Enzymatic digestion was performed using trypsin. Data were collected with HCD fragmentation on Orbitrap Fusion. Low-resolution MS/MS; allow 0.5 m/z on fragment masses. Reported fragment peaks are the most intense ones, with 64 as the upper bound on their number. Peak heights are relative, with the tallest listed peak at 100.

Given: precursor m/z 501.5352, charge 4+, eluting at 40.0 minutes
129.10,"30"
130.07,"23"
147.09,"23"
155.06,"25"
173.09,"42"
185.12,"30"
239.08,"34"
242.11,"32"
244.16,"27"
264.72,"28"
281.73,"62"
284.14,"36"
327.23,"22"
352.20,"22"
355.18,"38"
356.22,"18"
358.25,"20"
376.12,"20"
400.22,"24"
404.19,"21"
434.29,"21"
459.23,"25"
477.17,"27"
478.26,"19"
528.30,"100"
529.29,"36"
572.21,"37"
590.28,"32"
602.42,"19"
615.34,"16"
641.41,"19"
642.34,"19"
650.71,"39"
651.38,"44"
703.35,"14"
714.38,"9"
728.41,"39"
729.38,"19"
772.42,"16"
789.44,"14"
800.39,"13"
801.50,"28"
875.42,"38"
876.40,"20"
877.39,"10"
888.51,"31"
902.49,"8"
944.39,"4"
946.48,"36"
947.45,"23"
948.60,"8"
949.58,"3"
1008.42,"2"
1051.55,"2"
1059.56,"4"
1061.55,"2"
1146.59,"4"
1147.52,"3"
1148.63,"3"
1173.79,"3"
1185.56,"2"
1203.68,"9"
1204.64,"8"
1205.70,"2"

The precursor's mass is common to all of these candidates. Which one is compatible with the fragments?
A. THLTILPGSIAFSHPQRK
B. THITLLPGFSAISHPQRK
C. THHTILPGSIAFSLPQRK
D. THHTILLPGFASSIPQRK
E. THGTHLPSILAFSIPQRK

Answer: C

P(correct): 0.99
Fragment ions: 129.10 y1-H2O, 147.09 y1, 239.08 b2, 264.72 y4(2+), 352.20 b6(2+), 376.12 b3, 434.29 y12(3+), 459.23 b4-H2O, 477.17 b4, 528.30 y4, 572.21 b5-H2O, 590.28 b5, 602.42 y11(2+), 641.41 y5, 642.34 y12-NH3(2+) or y12-H2O(2+), 650.71 y12(2+), 703.35 b6, 728.41 y6, 729.38 y6 iso1, 772.42 a7, 800.39 b7, 875.42 y7, 876.40 y7 iso1, 944.39 b9, 946.48 y8, 947.45 y8 iso1, 1059.56 y9, 1146.59 y10, 1147.52 y10 iso1, 1203.68 y11, 1204.64 y11 iso1